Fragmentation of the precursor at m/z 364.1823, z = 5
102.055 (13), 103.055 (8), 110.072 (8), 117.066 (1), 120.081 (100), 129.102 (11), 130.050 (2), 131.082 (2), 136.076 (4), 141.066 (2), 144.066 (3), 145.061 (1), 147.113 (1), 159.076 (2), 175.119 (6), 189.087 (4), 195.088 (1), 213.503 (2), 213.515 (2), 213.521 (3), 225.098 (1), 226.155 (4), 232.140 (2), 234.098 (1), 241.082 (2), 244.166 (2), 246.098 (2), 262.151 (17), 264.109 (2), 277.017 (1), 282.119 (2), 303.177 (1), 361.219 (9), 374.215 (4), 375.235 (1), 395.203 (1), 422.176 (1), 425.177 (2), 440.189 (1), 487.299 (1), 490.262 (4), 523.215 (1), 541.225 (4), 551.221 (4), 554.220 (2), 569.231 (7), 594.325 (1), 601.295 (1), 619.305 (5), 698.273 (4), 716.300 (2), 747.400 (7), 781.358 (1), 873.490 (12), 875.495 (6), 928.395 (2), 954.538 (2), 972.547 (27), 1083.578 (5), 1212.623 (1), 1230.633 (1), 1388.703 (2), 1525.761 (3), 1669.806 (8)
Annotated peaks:
102.055 → Imm-E
110.072 → Imm-H
117.066 → int(GS-CO)
120.081 → Imm-F
131.082 → int(GT-CO)
141.066 → int(GT-H2O)
145.061 → int(GS)
159.076 → int(GT)
175.119 → y1
195.088 → int(HG)
225.098 → int(SH)
226.155 → int(PK)
262.151 → y2
264.109 → int(GSH-H2O)
282.119 → int(GSH)
361.219 → y3
425.177 → int(HGTE)
490.262 → y4
601.295 → y5-H2O
619.305 → y5
716.300 → b7
747.400 → y6
875.495 → y7
954.538 → y8-H2O
972.547 → y8
1083.578 → y9-H2O
1212.623 → y10-H2O
1230.633 → y10
1388.703 → y12
1525.761 → y13
1669.806 → y15
Assignment: FGSHGTEEPKKEEVSR
Conf.: confident
Modifications: none; Chemical formula: C77H121N23O28; Precursor error: -0.0 ppm; Bonds covered: 13 of 15; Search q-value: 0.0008; Precursor neutral mass: 1815.875 Da

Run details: The sample derives from Nicotiana benthamiana. The digesting enzyme was trypsin. Where isotope peaks gave a fragment's charge, it was converted to its singly charged m/z.